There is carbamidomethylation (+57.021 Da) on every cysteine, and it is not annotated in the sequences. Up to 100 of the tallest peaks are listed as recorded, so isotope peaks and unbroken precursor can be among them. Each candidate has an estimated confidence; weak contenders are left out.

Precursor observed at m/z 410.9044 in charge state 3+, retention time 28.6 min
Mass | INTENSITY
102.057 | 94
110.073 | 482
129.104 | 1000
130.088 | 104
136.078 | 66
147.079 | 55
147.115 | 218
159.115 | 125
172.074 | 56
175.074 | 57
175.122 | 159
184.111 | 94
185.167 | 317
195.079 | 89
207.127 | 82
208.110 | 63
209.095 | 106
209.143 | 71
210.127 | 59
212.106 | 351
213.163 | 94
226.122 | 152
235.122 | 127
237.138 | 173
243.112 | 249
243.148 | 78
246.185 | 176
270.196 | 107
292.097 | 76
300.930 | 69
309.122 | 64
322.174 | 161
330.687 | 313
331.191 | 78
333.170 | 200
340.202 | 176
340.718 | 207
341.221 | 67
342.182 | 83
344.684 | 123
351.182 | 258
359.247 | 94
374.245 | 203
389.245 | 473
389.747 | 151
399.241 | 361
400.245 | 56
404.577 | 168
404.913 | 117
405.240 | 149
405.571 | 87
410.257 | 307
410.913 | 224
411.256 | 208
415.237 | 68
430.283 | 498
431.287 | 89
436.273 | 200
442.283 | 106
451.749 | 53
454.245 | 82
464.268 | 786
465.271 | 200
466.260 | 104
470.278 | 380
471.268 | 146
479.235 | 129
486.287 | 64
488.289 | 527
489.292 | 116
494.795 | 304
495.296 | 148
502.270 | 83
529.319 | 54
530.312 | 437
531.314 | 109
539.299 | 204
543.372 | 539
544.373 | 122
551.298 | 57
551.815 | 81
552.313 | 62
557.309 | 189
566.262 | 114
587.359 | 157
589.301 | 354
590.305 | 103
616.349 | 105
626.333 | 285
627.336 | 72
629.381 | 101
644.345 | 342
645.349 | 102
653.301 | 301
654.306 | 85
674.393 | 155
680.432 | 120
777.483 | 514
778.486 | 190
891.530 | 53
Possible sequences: {"RLEASSVNGAVK": "99%"}
PTMs: none
Mass error: +15.1 ppm
Backbone bonds with an ion: 10 of 11
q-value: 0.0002
Source protein: Daptomycin-sensing surface protein LiaX (liaX, A0AAW9JQL8)
Position in protein: 448-459
Species: Carnobacterium maltaromaticum
Measured neutral mass: 1229.691 Da
Fragment assignments:
102.057	immonium E
129.104	y1-H2O
130.088	y1-NH3
147.115	y1
159.115	y3²⁺
243.112	int(NGA)
246.185	y2
270.196	b2
342.182	int(VNGA)
374.245	y4
399.241	b3
400.245	b3 isotope
442.283	a4
470.278	b4
488.289	y5
489.292	y5 isotope
529.319	a5
539.299	b5-H2O
557.309	b5
587.359	y6
616.349	a6
626.333	b6-H2O
627.336	b6-H2O isotope
644.345	b6
645.349	b6 isotope
674.393	y7
Probably mixed in: KNPNPHLAIAR (3+, m/z 410.92): y1 175.122, b2 243.148, b3 340.202, y3 359.247, y4 430.283, b4 454.245, y5 543.372, b5 551.298, y6 680.432, y7 777.483, y8 891.530

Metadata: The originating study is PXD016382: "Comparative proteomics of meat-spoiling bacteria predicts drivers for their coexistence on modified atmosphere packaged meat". Recorded for this sample: material: bacterial cells; medium: meat simulation medium; time: exponential growth phase. Cleaved with trypsin. Acquisition: HCD on Q Exactive HF-X.